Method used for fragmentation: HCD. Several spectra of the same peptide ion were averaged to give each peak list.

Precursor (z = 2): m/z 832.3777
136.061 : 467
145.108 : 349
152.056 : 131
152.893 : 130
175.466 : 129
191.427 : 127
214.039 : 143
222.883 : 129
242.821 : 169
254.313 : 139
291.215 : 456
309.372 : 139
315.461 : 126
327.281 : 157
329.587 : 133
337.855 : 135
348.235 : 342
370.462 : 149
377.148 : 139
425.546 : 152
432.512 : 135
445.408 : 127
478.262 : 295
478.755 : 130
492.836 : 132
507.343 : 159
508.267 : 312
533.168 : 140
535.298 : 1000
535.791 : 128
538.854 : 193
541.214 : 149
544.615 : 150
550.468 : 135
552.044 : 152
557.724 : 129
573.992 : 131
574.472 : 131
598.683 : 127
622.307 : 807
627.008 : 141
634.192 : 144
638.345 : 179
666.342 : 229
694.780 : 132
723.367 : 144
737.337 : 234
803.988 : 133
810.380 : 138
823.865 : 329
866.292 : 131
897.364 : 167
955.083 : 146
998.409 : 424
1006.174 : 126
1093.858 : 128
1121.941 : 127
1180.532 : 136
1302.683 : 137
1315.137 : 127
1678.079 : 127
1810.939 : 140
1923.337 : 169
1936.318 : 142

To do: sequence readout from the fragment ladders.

Precursor: m/z 832.3777; charge: 2+; neutral mass: 1662.741 Da.

y series, C-terminal residue first, counted from water plus a proton (19.018):
y1 291.215: +272.197 = K(+144.10)
y2 348.235: +57.020 = G
y 508.267: +160.032 = maybe C + G; order not shown
y 622.307: +114.040 = N
y 737.337: +115.030 = D
y 897.364: +160.027 = maybe C + G; order not shown
y 998.409: +101.045 = T
Interval from the last y ion to the full peptide (MH+): 665.34 = unidentified residues

In the b series, reading runs from the N-terminus and begins at a proton (1.007):
b 535.298: +534.291 = unidentified residues
b 666.342: +131.044 = M

Result: [534.291 Da]MT[160.027 Da]DN[160.032 Da]GK[iTRAQ4plex], incomplete where a mass is shown.

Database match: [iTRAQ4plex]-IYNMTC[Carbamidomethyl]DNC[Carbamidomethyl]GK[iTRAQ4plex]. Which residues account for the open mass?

534.291 = [iTRAQ4plex]-IYN (calculated 534.292)
160.027 = C[Carbamidomethyl] (calculated 160.031)
160.032 = C[Carbamidomethyl] (calculated 160.031)
The whole peptide comes to 1662.741 Da, against 1662.741 measured.

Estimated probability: 99%
Marked peaks:
whole tag 145.108
y1 291.215
y2 348.235
y3 508.267
b3 535.298
y4 622.307
a4 638.345
b4 666.342
y10-H2O++ 694.780
y5 737.337
prec-NH3++ 823.865
y6 897.364
y7 998.409